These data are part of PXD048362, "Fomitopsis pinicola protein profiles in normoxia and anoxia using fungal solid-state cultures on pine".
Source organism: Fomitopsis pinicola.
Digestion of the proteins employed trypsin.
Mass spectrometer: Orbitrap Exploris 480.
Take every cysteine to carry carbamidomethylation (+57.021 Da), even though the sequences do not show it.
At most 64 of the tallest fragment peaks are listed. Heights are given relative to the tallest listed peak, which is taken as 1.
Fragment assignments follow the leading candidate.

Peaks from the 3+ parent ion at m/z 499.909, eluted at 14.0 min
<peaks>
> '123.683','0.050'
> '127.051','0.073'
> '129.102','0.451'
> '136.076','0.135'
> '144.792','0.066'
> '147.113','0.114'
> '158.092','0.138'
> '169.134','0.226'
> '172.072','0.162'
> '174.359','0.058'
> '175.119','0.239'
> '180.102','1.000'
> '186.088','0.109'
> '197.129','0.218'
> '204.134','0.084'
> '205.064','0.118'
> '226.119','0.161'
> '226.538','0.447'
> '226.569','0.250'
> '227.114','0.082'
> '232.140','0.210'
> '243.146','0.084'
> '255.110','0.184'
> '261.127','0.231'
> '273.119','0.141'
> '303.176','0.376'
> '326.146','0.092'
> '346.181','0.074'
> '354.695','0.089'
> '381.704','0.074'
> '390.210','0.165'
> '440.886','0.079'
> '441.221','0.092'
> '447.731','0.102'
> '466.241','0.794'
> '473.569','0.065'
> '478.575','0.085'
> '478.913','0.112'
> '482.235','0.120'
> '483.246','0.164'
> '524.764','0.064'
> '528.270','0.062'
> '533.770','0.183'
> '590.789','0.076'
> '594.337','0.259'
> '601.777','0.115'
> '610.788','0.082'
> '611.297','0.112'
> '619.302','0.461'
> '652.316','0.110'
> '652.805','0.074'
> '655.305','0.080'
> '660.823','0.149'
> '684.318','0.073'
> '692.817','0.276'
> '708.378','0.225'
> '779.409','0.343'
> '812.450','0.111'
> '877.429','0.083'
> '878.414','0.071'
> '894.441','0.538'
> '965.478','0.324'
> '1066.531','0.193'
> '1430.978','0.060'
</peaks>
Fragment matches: y1 at 175.119 | y2 at 232.140 | y3 at 303.176 | y4 at 466.241 | y5 at 594.337 | y6 at 708.378 | y6++ at 354.695 | y7 at 779.409 | y7++ at 390.210 | y8 at 894.441 | y8++ at 447.731 | y9 at 965.478 | y9++ at 483.246 | y10 at 1066.531 | y10++ at 533.770 | y11++ at 590.789 | y12++ at 619.302 | y13++ at 692.817 | b2 at 261.127 | y1-NH3 at 158.092 | y6-NH3++ at 346.181 | y7-NH3++ at 381.704 | y8-NH3 at 877.429 | y10-H2O++ at 524.764 | y12-NH3++ at 610.788 | y13-CH4SO++ at 660.823 | b2-CH4SO at 197.129 | b7-CH4SO at 655.305 | precursor-CH4SO+++ at 478.575 | GN internal at 172.072 | AN internal at 186.088 | M[Oxidation]G internal at 205.064 | NK internal at 243.146 | GNT-H2O internal at 255.110 | GNT internal at 273.119 | immonium Y at 136.076 | precursor-CH4SO+++ isotope at 478.913
Best hit: IM[Oxidation]GNTADANKYAGR
Reliability: confident
PTMs: oxidation on M2
Formula: C61H100N20O22S
Theoretical neutral mass: 1496.7042 Da
Bond coverage: 13 of 13
Source protein: Glycoside hydrolase family 92 protein (FOMPIDRAFT_62080, S8F5G2)
Location: 507-520
Neutral mass: 1496.705 Da